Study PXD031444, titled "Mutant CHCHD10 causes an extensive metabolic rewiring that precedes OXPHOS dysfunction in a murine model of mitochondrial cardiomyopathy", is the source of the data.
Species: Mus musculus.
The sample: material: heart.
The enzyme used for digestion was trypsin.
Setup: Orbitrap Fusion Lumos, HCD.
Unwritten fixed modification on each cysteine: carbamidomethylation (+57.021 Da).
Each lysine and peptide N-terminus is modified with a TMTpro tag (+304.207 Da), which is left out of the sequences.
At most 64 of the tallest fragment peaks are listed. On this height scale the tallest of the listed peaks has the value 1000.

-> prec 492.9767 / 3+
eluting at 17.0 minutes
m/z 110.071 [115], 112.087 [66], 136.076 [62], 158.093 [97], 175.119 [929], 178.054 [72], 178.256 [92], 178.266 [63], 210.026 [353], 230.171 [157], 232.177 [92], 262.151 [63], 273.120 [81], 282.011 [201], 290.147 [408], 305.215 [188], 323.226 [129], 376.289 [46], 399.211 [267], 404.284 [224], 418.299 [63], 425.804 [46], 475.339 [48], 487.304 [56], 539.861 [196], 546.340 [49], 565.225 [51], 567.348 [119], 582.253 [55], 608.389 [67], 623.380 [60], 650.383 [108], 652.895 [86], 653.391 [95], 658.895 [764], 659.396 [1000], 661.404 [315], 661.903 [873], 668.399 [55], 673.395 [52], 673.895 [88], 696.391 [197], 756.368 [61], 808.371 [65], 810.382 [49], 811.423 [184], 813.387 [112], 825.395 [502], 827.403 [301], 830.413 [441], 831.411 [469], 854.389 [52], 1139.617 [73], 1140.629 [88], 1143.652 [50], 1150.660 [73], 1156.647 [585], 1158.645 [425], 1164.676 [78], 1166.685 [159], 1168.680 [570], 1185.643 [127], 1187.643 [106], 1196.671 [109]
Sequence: LKVEHSR - 0.99
Modifications: only the fixed ones | Elemental formula: C53[13C]14H115N15[15N]4O17 | Error: +0.9 ppm | Matched intensity: 17% | Bond coverage: 6 of 6 | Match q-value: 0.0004 | Residues the ladder does not order: none
Fragment annotation: y(1) 175.119, y(3) 399.211, b(4) 2+ 539.861, tag ion 305.215, imm. H 110.071, y(1)-NH3 158.093, b(5) 2+ 608.389, imm. R-NH3 112.087, b(1) 418.299, y(2) 262.151, prec-NH3 3+ 487.304, b(3) 2+ 475.339, b(2) 2+ 425.804